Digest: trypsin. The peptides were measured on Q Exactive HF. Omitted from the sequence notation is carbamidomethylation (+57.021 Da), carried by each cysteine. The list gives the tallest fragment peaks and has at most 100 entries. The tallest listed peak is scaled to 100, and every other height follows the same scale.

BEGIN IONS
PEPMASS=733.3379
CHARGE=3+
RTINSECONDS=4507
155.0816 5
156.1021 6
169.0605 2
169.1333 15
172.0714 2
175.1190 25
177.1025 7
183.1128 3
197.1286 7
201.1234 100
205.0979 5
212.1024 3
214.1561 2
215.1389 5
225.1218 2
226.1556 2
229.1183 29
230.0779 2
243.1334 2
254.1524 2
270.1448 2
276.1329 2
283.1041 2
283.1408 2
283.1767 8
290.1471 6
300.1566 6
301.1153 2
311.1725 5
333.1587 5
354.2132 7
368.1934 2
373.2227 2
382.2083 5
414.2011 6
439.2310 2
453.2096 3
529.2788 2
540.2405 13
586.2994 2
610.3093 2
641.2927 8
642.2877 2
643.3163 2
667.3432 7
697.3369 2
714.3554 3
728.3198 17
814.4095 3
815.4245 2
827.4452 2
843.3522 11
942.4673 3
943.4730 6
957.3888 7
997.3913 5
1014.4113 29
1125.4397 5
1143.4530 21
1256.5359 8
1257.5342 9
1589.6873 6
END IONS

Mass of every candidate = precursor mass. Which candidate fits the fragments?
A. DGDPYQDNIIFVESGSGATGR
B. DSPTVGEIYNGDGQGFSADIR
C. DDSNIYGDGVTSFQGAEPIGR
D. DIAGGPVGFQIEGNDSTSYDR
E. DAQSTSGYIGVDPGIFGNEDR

Option D.

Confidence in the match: 0.99
Ion assignments:
155.0816: internal GP
169.1333: internal PV-CO
172.0714: internal GN
175.1190: y1
177.1025: internal GF-CO
197.1286: internal PV
201.1234: a2
205.0979: internal GF
212.1024: internal GGP
215.1389: internal IE-CO
225.1218: internal IE-H2O
229.1183: b2
230.0779: internal ND
243.1334: internal IE
254.1524: internal GPV
276.1329: internal FQ
283.1041: internal EGN-H2O
283.1408: internal AGGP
290.1471: y2
300.1566: b3
301.1153: internal EGN
311.1725: internal GGPV
333.1587: internal GFQ
414.2011: b5
453.2096: y3
529.2788: internal PVGFQ
540.2405: y4
641.2927: y5
667.3432: b8
728.3198: y6
814.4095: b9
843.3522: y7
942.4673: b10
957.3888: y8
997.3913: y9-NH3
1014.4113: y9
1125.4397: y10-H2O
1143.4530: y10
1256.5359: y11
1257.5342: y11 iso1